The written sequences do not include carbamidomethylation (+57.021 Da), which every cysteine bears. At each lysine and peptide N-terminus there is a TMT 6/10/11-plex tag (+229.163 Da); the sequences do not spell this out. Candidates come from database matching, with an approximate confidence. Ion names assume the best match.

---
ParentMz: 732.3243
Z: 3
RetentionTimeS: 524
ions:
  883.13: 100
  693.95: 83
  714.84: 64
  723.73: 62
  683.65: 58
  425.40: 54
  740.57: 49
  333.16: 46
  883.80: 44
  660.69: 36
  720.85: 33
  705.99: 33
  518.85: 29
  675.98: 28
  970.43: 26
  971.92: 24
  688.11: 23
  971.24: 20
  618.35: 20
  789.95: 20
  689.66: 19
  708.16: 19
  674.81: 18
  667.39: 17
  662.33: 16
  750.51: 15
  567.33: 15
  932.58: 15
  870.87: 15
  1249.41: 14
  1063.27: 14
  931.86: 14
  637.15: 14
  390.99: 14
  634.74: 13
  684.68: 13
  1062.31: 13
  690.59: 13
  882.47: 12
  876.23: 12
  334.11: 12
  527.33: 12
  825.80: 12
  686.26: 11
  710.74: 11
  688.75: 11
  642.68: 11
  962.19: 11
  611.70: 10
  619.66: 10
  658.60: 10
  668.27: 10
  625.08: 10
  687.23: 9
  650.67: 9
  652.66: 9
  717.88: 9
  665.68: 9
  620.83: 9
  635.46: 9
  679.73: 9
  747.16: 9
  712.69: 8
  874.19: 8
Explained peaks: y3 (333.16), y6 (618.35), y7 (747.16), y8 (876.23), y10 (1062.31), y12++ (625.08), y13++ (708.16), b4++ (390.99), b7++ (567.33), b9++ (660.69), b14++ (931.86), y14-H3PO4++ (723.73), b5-H3PO4++ (425.40), b10-H3PO4++ (675.98), b11-H3PO4++ (740.57), b14-H3PO4++ (883.13), b16-H3PO4++ (962.19)
Call: QHRES[+79.9663]GEGEEEVADSAR
Conf.: very high
PTMs: phosphorylation on S5 | Elemental formula: C81[13C]4H137N27[15N]O38P | Calculated monoisotopic mass: 2193.9491 Da | Precursor mass error: +0.9 ppm | Matched intensity: 37% | Cleavages seen: 7 of 16 | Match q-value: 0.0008 | Protein match: Leucine-rich repeat-containing protein 47 (Lrrc47, Q505F5) | Residues: 289-305 | Taxon: Mus musculus | Measured neutral mass: 2193.951 Da

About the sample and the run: Taxon: Mus musculus. Recorded for this sample: strain: Collaborative Cross strains (mixed in multiplex); material: liver; treatment: fasted 6 hours; extract: Fe-NTA phosphopeptide enrichment; multiplexed samples: male and female mice of 58 Collaborative Cross strains plus pooled reference. Protein cleavage by trypsin. Ions fragmented via CID. Low-resolution MS/MS; allow 0.5 m/z on fragment masses.